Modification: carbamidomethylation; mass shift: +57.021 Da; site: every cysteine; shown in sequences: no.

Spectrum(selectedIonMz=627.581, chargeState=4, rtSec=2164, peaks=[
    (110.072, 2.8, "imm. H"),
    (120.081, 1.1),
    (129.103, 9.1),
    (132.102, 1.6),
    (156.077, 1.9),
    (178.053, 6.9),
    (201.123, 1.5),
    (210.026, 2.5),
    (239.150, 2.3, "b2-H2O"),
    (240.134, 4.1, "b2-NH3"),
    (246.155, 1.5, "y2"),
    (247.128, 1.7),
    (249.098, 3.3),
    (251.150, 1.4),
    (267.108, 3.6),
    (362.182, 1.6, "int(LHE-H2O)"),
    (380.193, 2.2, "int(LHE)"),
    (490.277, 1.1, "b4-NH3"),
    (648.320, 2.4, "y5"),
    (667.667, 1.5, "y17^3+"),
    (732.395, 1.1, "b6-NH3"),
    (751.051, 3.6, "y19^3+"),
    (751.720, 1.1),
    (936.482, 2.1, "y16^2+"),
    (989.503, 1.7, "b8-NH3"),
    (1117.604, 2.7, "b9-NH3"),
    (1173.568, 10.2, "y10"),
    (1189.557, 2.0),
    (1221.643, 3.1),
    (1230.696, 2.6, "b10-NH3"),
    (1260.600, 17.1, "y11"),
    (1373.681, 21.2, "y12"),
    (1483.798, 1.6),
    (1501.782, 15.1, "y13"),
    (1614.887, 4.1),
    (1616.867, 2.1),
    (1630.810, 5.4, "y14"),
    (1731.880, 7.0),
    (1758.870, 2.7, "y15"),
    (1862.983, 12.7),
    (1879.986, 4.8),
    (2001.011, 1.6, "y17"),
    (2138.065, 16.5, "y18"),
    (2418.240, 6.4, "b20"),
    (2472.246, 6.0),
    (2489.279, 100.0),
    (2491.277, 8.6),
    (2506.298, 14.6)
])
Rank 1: QKLHELQEKLSPLGEEMRDRA [secure]
PTMs: none
Formula: C106H179N33O35S
Calculated monoisotopic mass: 2506.2962 Da
Share of listed intensity explained: 39%
Organism: Homo sapiens
Observed mass: 2506.295 Da
Order not shown by the fragments: Q1-K2, P12-E16, M17-D19

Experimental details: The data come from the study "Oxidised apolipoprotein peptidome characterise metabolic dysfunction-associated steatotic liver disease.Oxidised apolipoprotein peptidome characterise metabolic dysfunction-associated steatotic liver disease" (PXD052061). The sample comes from Homo sapiens. The sample: material: serum. Digestion enzyme: none used. Analysis was carried out on Q Exactive.